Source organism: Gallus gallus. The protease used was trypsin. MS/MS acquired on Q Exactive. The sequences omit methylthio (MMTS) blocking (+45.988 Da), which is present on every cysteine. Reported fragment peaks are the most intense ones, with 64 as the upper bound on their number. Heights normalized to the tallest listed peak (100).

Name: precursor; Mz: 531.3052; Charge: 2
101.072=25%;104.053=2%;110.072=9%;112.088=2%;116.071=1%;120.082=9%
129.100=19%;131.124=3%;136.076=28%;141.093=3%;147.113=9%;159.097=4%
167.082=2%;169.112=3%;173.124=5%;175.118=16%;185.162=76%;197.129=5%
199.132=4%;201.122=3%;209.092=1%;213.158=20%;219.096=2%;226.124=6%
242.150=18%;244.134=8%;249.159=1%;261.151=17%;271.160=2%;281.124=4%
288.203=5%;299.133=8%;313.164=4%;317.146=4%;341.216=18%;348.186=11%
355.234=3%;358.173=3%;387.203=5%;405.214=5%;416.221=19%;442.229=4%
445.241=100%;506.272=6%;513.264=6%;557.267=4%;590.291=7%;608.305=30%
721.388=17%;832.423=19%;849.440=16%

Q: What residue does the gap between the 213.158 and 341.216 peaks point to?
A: Measured gap 128.058 versus residue mass 128.059: a match to glutamine (Q).

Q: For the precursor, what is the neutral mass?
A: The neutral mass is 1060.596 Da, from (m/z − 1.00728) × 2.

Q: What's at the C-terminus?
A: Lysine, symbol K.

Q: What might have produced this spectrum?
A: VIQLYPSNK - 99%

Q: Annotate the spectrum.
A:
mz,ion
129.100,y1-H2O+
136.076,Imm-Y
147.113,y1+
185.162,a2+
213.158,b2+
242.150,IQ internal
244.134,y2-NH3+
261.151,y2+
281.124,PSN-H2O internal
299.133,PSN internal
341.216,b3+
348.186,y3+
355.234,IQL internal
405.214,QLY internal
416.221,y7-H2O++
445.241,y4+
590.291,y5-H2O+
608.305,y5+
721.388,y6+
832.423,y7-NH3+
849.440,y7+

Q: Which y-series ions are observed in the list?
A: y1, y2, y3, y4, y5, y6 and y7.

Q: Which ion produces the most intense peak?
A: That's y4+ at m/z 445.241, in other words the last 4 residues (PSNK), charge 1+.

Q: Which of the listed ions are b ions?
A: b2 and b3.

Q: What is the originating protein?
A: peptidylprolyl isomerase (FKBP4, A0A3Q2U9P1), residues 372 to 380; number of other genes with the same peptide: 1.